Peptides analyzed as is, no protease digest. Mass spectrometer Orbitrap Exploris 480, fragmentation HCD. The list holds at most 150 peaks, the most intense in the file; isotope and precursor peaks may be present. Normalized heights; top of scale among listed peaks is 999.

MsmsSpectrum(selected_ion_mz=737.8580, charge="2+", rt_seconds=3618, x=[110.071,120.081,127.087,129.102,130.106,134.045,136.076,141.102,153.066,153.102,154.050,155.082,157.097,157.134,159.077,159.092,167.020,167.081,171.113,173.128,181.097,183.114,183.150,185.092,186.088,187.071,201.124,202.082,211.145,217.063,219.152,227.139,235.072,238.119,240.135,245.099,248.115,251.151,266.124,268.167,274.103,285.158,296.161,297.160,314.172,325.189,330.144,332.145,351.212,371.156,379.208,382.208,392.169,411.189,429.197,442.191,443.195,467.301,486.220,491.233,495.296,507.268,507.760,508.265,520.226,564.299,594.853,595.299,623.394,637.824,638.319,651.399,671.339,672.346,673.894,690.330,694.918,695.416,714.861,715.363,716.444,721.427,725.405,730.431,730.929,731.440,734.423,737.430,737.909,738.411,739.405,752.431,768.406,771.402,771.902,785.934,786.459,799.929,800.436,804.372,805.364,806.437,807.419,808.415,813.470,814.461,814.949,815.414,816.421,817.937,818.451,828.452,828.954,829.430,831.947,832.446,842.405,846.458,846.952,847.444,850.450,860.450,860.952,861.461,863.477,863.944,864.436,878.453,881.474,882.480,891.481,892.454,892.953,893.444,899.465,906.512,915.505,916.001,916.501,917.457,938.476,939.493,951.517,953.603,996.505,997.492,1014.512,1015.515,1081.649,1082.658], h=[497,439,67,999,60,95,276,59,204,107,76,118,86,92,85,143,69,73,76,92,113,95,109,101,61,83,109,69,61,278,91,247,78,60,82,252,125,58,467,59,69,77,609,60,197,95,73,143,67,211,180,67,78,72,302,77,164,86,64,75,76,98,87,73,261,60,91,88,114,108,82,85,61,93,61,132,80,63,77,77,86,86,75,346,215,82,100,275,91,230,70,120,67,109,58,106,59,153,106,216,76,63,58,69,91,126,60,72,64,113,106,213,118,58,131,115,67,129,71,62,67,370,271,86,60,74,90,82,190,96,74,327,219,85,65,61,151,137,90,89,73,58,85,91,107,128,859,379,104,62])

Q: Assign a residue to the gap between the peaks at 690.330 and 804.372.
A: With a residue mass of 114.043, asparagine (N) matches the gap of 114.042.

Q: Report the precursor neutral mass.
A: From (m/z − 1.00728) × 2 we get 1473.701 Da.

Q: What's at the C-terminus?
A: Aspartate [D].

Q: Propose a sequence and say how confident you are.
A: {"[+42.0106]-ALSM[+15.9949]PLNGLKEED": 0.99}

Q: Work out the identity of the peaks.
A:
m/z 1014.512: y9
m/z 296.161: b3-18
m/z 1015.515: y9 isotope
m/z 520.226: y4
m/z 227.139: b2
m/z 804.372: y7
m/z 314.172: b3
m/z 443.195: b4-18
m/z 690.330: y6
m/z 997.492: y9-17
m/z 996.505: y9-18
m/z 134.045: y1
m/z 325.189: internal-PLN
m/z 917.457: y8
m/z 507.760: y9^2
m/z 285.158: internal-LNG
m/z 495.296: internal-PLNGL
m/z 508.265: y9^2 isotope
m/z 938.476: b9-17
m/z 842.405: b8
m/z 382.208: internal-PLNG
m/z 671.339: b6

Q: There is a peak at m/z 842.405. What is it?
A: The peak at m/z 842.405 is assigned to b8, which represents the first 8 residues (ALSMPLNG), charge 1+.

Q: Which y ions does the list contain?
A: y1, y4, y6, y7, y8 and y9.

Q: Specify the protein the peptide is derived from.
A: Chloride intracellular channel protein 4 (CLIC4, Q9Y696, Homo sapiens), residues 2 to 14.